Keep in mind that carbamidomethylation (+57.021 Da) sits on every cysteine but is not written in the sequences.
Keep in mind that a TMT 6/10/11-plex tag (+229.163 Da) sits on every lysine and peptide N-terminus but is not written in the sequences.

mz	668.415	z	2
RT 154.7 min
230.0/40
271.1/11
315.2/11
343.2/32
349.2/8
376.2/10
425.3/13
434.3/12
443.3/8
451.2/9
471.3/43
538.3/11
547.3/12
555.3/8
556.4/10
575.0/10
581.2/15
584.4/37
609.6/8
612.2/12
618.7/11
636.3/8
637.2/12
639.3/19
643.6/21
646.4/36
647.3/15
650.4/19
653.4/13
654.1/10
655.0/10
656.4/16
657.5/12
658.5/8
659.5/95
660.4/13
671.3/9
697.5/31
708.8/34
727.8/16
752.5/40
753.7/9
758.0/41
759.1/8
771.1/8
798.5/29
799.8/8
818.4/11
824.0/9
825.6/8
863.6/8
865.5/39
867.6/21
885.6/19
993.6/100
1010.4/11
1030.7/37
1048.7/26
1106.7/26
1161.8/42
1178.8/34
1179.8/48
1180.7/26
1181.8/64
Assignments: 271.1: y_2-NH3, 315.2: a_1, 343.2: b_1, 434.3: y_3-NH3, 443.3: a_2, 451.2: y_3, 471.3: b_2, 538.3: y_4, 556.4: a_3, 584.4: b_3, 639.3: y_5, 659.5: parent-H2O++, 697.5: b_4, 752.5: y_6, 753.7: y_6 isotope, 798.5: b_5, 865.5: y_7, 867.6: b_6-H2O, 885.6: b_6, 993.6: y_8, 1048.7: b_7, 1161.8: b_8
Top candidate: LQILTSYLR - 0.99
PTMs: only the fixed ones; Chemical formula: C59[13C]4H107N14[15N]O16; Bond coverage: 8 of 8; From protein: G patch domain-containing protein 11 (GPATCH11, Q8N954); Residues: 245-253; Protein's organism: Homo sapiens

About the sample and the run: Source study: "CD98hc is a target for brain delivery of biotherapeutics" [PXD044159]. Material from Homo sapiens was analysed. Peptides were generated by digestion with trypsin. Instrument: Orbitrap Fusion (fragmentation by CID). MS2 resolution: low (0.5 m/z tolerance).